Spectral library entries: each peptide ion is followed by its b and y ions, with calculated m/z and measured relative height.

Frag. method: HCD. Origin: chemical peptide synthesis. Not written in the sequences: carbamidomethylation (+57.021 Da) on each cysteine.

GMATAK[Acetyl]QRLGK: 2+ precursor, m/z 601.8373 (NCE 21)
147.113 37 y1+
189.069 34 b2+
204.134 15 y2+
260.106 22 b3+
317.218 10 y3+
361.154 7 b4+
432.191 8 b5+
443.732 7 b8++
472.288 91 y8++
507.806 100 y9++
528.785 8 b10++
573.327 12 y10++
771.484 50 y6+
842.521 57 y7+
886.456 11 b8+
943.568 33 y8+
999.540 11 b9+
1014.605 40 y9+
1056.562 22 b10+

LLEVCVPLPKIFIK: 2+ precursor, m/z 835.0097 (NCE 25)
147.113 6 y1+
227.175 16 b2+
260.197 4 y2+
356.218 30 b3+
407.265 6 y3+
455.286 14 b4+
478.321 1 y8++
520.349 2 y4+
607.870 6 y10++
615.317 17 b5+
657.404 19 y11++
705.415 1 b12++
714.385 22 b6+
721.926 24 y12++
745.497 12 y6+
778.468 6 y13++
811.438 1 b7+
858.581 2 y7+
924.522 3 b8+
955.634 100 y8+
1054.702 15 y9+
1214.733 28 y10+
1262.754 3 b11+
1313.801 8 y11+
1409.823 2 b12+
1442.844 4 y12+
1522.907 3 b13+

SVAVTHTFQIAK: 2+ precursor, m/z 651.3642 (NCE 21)
147.113 14 y1+
187.108 15 b2+
218.150 20 y2+
258.145 36 b3+
331.234 6 y3+
357.213 23 b4+
422.737 1 y7++
458.261 11 b5+
459.293 5 y4+
473.261 16 y8++
486.251 4 b9++
522.795 29 y9++
542.793 6 b10++
558.314 100 y10++
578.311 6 b11++
595.320 10 b6+
606.361 10 y5+
607.848 4 y11++
696.367 7 b7+
707.409 16 y6+
843.436 3 b8+
844.468 33 y7+
945.515 55 y8+
971.495 10 b9+
1044.584 10 y9+
1084.579 17 b10+
1115.621 15 y10+
1155.616 14 b11+

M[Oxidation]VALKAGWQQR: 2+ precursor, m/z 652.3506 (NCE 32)
175.119 12 y1+
247.111 39 b2+
303.178 4 y2+
318.148 68 b3+
431.232 15 b4+
437.238 16 y7++
493.780 8 y8++
529.299 23 y9++
559.327 2 b5+
578.833 7 y10++
617.315 8 y4+
630.364 5 b6+
674.337 52 y5+
687.386 1 b7+
745.374 100 y6+
873.469 66 y7+
986.553 38 y8+
1057.590 41 y9+
1156.659 3 y10+

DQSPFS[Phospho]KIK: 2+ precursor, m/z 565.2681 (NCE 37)
147.113 26 y1+
244.093 100 b2+
260.197 9 y2+
331.125 15 b3+
388.292 6 y3+
400.209 5 y6++
443.725 3 y7++
799.411 10 y6+
886.443 8 y7+

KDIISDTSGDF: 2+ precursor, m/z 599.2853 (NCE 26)
166.086 100 y1+
244.129 16 b2+
281.113 36 y2+
338.135 7 y3+
357.213 24 b3+
425.167 12 y4+
470.297 57 b4+
516.746 3 b10++
526.214 7 y5+
557.329 11 b5+
641.241 3 y6+
672.356 17 b6+
728.273 14 y7+
773.404 17 b7+
841.357 4 y8+
860.436 17 b8+
917.457 18 b9+
1032.484 92 b10+

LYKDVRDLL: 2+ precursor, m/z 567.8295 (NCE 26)
132.102 5 y1+
245.186 9 y2+
277.155 18 b2+
405.250 4 b3+
429.756 100 y7++
502.282 31 b8++
511.287 69 y8++
516.314 8 y4+
520.277 10 b4+
615.382 27 y5+
730.409 63 y6+
858.504 82 y7+
890.473 8 b7+
1003.557 4 b8+
1021.568 12 y8+

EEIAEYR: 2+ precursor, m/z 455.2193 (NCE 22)
175.119 4 y1+
259.092 18 b2+
269.635 3 y4++
326.177 38 y5++
338.182 35 y2+
372.177 2 b3+
467.225 42 y3+
538.262 100 y4+
651.346 41 y5+
780.389 2 y6+

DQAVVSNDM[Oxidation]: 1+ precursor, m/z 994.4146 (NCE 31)
166.053 13 y1+
244.093 36 b2+
281.080 37 y2+
315.130 100 b3+
395.123 15 y3+
414.198 68 b4+
482.155 35 y4+
513.267 10 b5+
581.224 21 y5+
600.299 2 b6+
680.292 3 y6+
829.369 1 b8+

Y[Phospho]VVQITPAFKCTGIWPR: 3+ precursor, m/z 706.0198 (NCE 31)
175.119 4 y1+
272.172 13 y2+
343.105 58 b2+
442.174 23 b3+
458.251 10 y3+
509.269 8 y8++
570.232 7 b4+
582.803 11 y9++
618.321 9 y10++
628.357 10 y5+
666.848 100 y11++
683.316 3 b5+
717.372 77 y12++
729.404 12 y6+
773.914 38 y13++
837.943 35 y14++
887.477 33 y15++
889.435 34 y7+
1017.530 17 y8+
1164.598 11 y9+
1235.635 4 y10+
1332.688 32 y11+
1433.736 4 y12+
1546.820 4 y13+

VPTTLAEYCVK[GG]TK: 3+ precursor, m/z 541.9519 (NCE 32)
147.113 9 y1+
197.128 8 b2+
248.160 26 y2+
295.187 4 y4++
298.176 7 b3+
375.202 10 y5++
399.224 6 b4+
456.734 12 y6++
490.298 100 y3+
512.308 15 b5+
556.774 3 y8++
583.345 25 b6+
589.367 93 y4+
613.316 34 y9++
663.840 1 y10++
712.388 55 b7+
714.364 4 y11++
749.397 74 y5+
762.890 5 y12++
875.451 12 b8+
912.461 29 y6+
1035.482 4 b9+
1041.503 10 y7+
1112.541 12 y8+
1225.625 4 y9+
1326.672 2 y10+

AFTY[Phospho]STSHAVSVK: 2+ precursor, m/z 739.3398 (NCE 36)
147.113 100 y1+
219.113 94 b2+
246.181 40 y2+
320.160 34 b3+
333.213 86 y3+
364.208 2 y7++
432.282 37 y4+
458.248 8 y9++
488.184 15 b8++
503.319 50 y5+
523.703 7 b9++
579.763 25 y10++
630.287 72 y11++
640.378 41 y6+
650.222 2 b5+
703.821 16 y12++
727.410 49 y7+
828.457 36 y8+
915.489 92 y9+
975.361 20 b8+
1046.398 30 b9+
1145.466 15 b10+
1158.519 46 y10+
1259.567 42 y11+

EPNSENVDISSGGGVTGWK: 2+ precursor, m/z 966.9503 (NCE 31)
147.113 16 y1+
227.103 5 b2+
333.192 14 y2+
390.214 33 y3+
428.178 8 b4+
491.261 56 y4+
590.330 9 y5+
647.351 8 y6+
671.263 8 b6+
704.373 13 y7+
761.394 41 y8+
770.332 8 b7+
848.426 39 y9+
902.429 3 y18++
935.458 100 y10+
1048.542 38 y11+
1163.569 84 y12+
1262.638 27 y13+
1376.680 35 y14+
1505.723 9 y15+
1592.755 5 y16+
1706.798 4 y17+

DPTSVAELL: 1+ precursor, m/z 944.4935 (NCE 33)
132.102 7 y1+
213.087 25 b2+
245.186 15 y2+
314.135 51 b3+
401.167 51 b4+
500.235 40 b5+
571.272 100 b6+
700.315 75 b7+
813.399 11 b8+